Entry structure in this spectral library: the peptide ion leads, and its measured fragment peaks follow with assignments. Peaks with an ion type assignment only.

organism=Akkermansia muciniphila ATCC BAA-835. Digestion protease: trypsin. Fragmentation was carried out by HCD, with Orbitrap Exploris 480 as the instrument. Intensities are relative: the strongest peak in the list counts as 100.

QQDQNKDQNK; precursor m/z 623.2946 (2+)
101.071	8	a1
129.102	34	y1-18
130.086	5	y1-17
147.113	10	y1
239.115	5	b2-18
240.097	14	b2-17
257.125	5	b2
261.156	13	y2
354.141	4	b3-18
355.122	5	b3-17
371.206	5	y3-18
372.193	6	y3-17
389.214	8	y3
486.226	5	y4-18
504.242	12	y4
541.735	5	b9-17^2+
550.248	7	b9^2+
614.290	67	precursor-18^2+
614.784	100	precursor-17^2+
632.336	8	y5
746.382	12	y6
839.369	7	b7-18
840.348	17	b7-17
968.416	6	b8-17
972.440	4	y8-17
989.472	17	y8
1082.447	4	b9-17
Confidence: 99%